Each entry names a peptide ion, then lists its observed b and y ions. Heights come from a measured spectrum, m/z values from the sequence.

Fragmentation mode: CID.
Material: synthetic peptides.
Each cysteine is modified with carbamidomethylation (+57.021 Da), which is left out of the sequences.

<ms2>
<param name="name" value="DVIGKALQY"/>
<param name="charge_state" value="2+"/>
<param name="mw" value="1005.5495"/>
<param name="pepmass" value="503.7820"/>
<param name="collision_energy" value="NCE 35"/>
<mzs>825.483 792.461 697.424 679.377 622.356 584.340 513.303 494.261 446.269 423.224 413.245 396.734 385.208 349.216 340.192 328.187 311.682 310.140 215.103 182.081</mzs>
<intensities>0.81 1.00 0.23 0.69 0.05 0.02 0.03 0.18 0.01 0.03 0.18 0.57 0.04 0.01 0.01 0.27 0.01 0.15 0.45 0.29</intensities>
<label>"b8" "y7" "b7" "y6" "y5" "b6" "b5" "y4" "y8^2" "y3" "b8^2" "y7^2" "b4" "b7^2" "y6^2" "b3" "y5^2" "y2" "b2" "y1"</label>
</ms2>

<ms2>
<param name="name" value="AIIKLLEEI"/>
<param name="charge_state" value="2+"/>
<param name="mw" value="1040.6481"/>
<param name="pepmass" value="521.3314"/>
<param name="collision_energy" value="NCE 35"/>
<mzs>970.618 910.561 857.534 781.518 744.450 652.476 616.355 539.392 503.271 485.813 455.784 429.271 426.307 391.263 390.187 298.213 270.199 261.145 213.657 185.128</mzs>
<intensities>0.01 0.86 0.69 0.57 0.19 1.00 0.11 0.08 0.12 0.03 0.41 0.09 0.06 0.11 0.48 0.08 0.01 0.14 0.01 0.17</intensities>
<label>"y8" "b8" "y7" "b7" "y6" "b6" "y5" "b5" "y4" "y8^2" "b8^2" "y7^2" "b4" "b7^2" "y3" "b3" "b5^2" "y2" "b4^2" "b2"</label>
</ms2>

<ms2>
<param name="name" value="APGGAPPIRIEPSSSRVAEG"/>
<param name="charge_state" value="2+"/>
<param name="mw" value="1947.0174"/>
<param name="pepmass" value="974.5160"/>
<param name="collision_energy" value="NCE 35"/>
<mzs>1594.855 1497.802 1417.743 1400.749 1330.711 1287.665 1243.679 1156.647 1131.564 1059.595 1018.480 938.997 937.000 930.552 890.471 889.437 872.479 861.960 836.960 833.450 817.468 797.931 792.385 787.426 749.405 709.375 705.353 661.367 622.343 618.321 566.286 530.301 451.230 375.187 354.177 283.140 276.119</mzs>
<intensities>0.01 0.01 0.03 0.01 0.03 0.01 0.05 0.01 0.11 0.81 0.05 0.08 0.92 0.17 1.00 0.91 0.22 0.28 0.04 0.09 0.10 0.26 0.02 0.21 0.02 0.06 0.04 0.04 0.01 0.04 0.01 0.01 0.01 0.01 0.03 0.01 0.01</intensities>
<label>"y15" "y14" "b15" "y13" "b14" "y12" "b13" "b12" "y11" "b11" "y10" "y19^2" "b19^2" "b10" "y18^2" "y9" "b18^2" "y17^2" "b17^2" "y16^2" "b9" "y15^2" "y8" "b16^2" "y14^2" "b15^2" "y7" "b8" "b13^2" "y6" "y11^2" "b11^2" "b6" "y4" "b5" "b4" "y3"</label>
</ms2>

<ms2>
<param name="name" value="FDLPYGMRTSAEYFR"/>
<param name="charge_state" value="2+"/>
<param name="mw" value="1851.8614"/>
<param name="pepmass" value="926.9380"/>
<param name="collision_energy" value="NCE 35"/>
<mzs>1678.757 1531.689 1477.689 1380.636 1368.625 1239.583 1217.573 1168.546 1081.514 1029.511 980.466 873.410 853.404 839.882 824.365 795.890 772.362 766.348 739.348 693.324 690.822 685.330 636.303 620.295 614.293 609.290 580.779 515.259 485.251 473.239 437.209 376.187 322.187 263.103</mzs>
<intensities>0.01 0.01 0.01 0.01 0.02 0.01 0.01 0.01 0.01 0.01 0.01 0.01 0.01 0.01 0.01 1.00 0.01 0.01 0.02 0.01 0.01 0.01 0.01 0.01 0.01 0.01 0.01 0.01 0.02 0.01 0.01 0.01 0.01 0.01</intensities>
<label>"b14" "b13" "y12" "y11" "b12" "b11" "y10" "b10" "b9" "y8" "b8" "y7" "y14^2" "b14^2" "b7" "y13^2" "y6" "b13^2" "y12^2" "b6" "y11^2" "y5" "b5" "b11^2" "y4" "y10^2" "y9^2" "y8^2" "y3" "b4" "y7^2" "b3" "y2" "b2"</label>
</ms2>